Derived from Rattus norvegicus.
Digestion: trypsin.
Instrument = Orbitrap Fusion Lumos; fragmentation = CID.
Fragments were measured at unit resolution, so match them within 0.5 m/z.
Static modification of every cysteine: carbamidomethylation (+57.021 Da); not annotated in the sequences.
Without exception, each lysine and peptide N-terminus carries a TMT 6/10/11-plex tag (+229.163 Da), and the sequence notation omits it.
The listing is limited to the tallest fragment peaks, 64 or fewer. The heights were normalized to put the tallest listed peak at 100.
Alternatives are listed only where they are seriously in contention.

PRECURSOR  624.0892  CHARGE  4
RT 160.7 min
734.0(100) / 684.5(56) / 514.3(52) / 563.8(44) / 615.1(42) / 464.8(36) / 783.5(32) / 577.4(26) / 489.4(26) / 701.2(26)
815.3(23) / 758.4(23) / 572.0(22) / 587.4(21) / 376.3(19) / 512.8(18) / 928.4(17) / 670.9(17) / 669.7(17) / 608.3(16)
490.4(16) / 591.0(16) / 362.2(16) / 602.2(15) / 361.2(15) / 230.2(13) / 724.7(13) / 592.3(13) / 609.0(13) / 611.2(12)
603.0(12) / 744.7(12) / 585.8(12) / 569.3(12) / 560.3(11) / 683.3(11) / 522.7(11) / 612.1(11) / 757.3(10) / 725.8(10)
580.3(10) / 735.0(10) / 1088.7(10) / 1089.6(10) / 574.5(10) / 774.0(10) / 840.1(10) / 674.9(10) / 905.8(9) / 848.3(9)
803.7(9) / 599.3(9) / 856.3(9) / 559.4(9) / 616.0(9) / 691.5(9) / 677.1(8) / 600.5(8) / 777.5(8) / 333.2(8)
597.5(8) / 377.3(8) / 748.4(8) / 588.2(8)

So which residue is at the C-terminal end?
Arginine, R.

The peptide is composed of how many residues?
20 residues.

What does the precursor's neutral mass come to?
Evaluating 4 × (m/z − 1.00728) gives 2492.328 Da.

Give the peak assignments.
y(9) 2+ (577.4), y(11) 2+ +LT (684.5), y(12) 2+ +V (734.0), y(13) 2+ +V (783.5), y(14) 2+ +L (840.1), b(6) (815.3), b(7) +L (928.4), b(7) 2+ (464.8), b(8) 2+ +V (514.3), b(9) 2+ +V (563.8), b(11) 2+ +LT (670.9)

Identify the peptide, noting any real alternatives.
#1 GLDGDQLVVLTESPFRPHQR 99%

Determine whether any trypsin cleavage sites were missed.
There are none.